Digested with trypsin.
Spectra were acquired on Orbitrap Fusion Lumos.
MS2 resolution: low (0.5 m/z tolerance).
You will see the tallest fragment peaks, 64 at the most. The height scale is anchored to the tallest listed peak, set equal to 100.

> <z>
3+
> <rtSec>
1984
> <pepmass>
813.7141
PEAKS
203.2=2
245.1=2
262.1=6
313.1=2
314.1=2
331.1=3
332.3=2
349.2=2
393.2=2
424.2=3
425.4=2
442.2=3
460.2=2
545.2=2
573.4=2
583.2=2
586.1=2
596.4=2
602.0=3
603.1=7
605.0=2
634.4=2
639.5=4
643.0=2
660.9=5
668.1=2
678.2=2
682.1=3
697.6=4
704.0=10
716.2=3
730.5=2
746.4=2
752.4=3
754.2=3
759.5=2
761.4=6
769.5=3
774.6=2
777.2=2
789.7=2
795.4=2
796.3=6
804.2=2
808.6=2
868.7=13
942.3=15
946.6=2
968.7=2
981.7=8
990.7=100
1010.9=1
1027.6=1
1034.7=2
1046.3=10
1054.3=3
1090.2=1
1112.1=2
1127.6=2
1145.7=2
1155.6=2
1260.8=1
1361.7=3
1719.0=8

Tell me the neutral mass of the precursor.
Mass (neutral) 2438.120 Da, computed as (m/z − 1.00728) × 3.

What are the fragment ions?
{"y2": 262.1, "y5": 634.4, "y11++": 639.5, "y12++": 704.0, "y13++": 761.4, "y15++": 868.7, "y16++": 942.3, "y17++": 990.7, "y17+++": 660.9, "y13-H2O++": 752.4, "y17-H2O++": 981.7, "y18-NH3++": 1046.3, "b4-H2O": 442.2}

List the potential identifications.
* [Acetyl]-SSDQPFITDESQVVTETRDSR 99%